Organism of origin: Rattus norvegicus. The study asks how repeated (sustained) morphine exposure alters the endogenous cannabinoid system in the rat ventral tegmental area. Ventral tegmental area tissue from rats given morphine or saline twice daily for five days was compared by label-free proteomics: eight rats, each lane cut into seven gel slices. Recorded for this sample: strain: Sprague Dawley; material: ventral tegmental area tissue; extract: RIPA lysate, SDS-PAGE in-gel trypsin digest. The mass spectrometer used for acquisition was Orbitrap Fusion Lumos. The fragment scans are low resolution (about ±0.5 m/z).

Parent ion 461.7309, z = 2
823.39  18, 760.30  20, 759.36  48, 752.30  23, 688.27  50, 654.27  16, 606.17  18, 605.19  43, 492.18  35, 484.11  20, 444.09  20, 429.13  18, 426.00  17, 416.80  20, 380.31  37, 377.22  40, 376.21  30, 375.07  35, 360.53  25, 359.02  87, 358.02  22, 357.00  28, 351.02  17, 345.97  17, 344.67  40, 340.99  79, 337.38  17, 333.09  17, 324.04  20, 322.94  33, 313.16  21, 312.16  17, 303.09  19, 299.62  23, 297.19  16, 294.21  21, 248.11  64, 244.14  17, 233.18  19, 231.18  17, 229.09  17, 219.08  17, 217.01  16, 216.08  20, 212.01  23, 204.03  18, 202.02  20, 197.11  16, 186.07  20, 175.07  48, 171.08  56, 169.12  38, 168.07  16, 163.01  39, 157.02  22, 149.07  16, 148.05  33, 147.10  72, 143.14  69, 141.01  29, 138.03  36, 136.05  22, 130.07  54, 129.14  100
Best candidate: VAM[Oxidation]IDETK (99%)
Bond coverage: 7 of 7
Source protein: MICOS complex subunit Mic60 (Immt, Q3KR86)
Position in protein: 597-604
Species: Rattus norvegicus
Observed mass: 921.447 Da
Order not fixed by the main ion series: none
Interpreted peaks:
| m/z | ion |
|---|---|
| 129.14 | y1-H2O |
| 143.14 | a2 |
| 147.10 | y1 |
| 171.08 | b2 |
| 248.11 | y2 |
| 303.09 | y5^2+ |
| 377.22 | y3 |
| 492.18 | y4 |
| 605.19 | y5 |
| 606.17 | y5 iso1 |
| 752.30 | y6 |
| 823.39 | y7 |